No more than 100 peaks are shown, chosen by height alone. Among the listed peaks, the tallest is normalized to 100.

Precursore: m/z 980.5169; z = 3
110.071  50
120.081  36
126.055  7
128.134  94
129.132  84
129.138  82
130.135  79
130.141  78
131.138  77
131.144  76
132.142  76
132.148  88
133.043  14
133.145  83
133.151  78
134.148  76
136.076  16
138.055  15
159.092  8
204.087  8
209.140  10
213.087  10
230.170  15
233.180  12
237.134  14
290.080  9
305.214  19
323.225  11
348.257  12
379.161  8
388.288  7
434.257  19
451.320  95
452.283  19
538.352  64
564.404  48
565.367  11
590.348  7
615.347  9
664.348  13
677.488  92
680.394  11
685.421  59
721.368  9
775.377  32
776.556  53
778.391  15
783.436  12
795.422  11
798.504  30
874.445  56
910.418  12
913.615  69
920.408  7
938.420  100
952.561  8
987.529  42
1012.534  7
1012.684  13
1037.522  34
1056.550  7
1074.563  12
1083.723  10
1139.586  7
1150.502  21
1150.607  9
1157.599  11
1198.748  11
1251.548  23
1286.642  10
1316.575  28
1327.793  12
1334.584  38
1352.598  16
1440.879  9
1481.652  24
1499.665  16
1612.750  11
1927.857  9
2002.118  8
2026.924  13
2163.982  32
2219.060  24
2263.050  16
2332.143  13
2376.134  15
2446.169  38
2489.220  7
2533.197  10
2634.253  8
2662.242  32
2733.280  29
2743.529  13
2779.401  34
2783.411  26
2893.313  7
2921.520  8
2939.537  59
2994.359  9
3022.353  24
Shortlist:
* (+304.21)-ETEGGC(+57.02)PDTTFIEDAVHVLLK(+304.21) - near certain, 99%
Mods: a TMTpro tag on the N-terminus, carbamidomethylation on C6 and a TMTpro tag on K21; Chemical formula: C117[13C]14H209N27[15N]4O42S; Explained intensity: 69%; Bonds covered: 18 of 20; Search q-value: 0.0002; Species: Rattus norvegicus; Order not fixed by the main ion series: T2-E3, P7-D8
Assigned peaks:
- imm H, 110.071
- imm F, 120.081
- tag reporter, 128.134
- tag reporter, 129.132
- tag reporter, 129.138
- tag reporter, 130.135
- tag reporter, 130.141
- tag reporter, 131.138
- tag reporter, 131.144
- tag reporter, 132.142
- tag reporter, 132.148
- imm C(cam), 133.043
- tag reporter, 133.145
- tag reporter, 133.151
- tag reporter, 134.148
- internal-VH-CO, 209.140
- internal-PD, 213.087
- internal-VH, 237.134
- tag ion, 305.214
- b1, 434.257
- y1, 451.320
- y2, 564.404
- b3, 664.348
- y3, 677.488
- b4, 721.368
- y4, 776.556
- b5, 778.391
- y5, 913.615
- b6-H2O, 920.408
- b6, 938.420
- y6, 1012.684
- y7, 1083.723
- b8, 1150.502
- y8, 1198.748
- b9, 1251.548
- y9, 1327.793
- b10-H2O, 1334.584
- b10, 1352.598
- y10, 1440.879
- b11-H2O, 1481.652
- b11, 1499.665
- b12, 1612.750
- b15, 1927.857
- y15, 2002.118
- b16, 2026.924
- b17, 2163.982
- b18, 2263.050
- b19, 2376.134
- b20, 2489.220
- p, 2939.537

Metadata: The sample was obtained from Rattus norvegicus. Young adult (8 weeks) and aged (70 weeks) rats received ethanol or water by gavage every other day ten times, then were tested for spatial memory and behavioral flexibility. Hippocampal proteomes and phosphoproteomes were compared between ethanol- and water-treated rats within each age group using TMTpro multiplexing, with one plex per age group fractionated into many runs. Sample conditions: material: hippocampus; time: aged (70 weeks old at start); tmt mix: ethanol gavage and water gavage rats; fraction: 24. Enzyme: trypsin. Acquired on Q Exactive HF.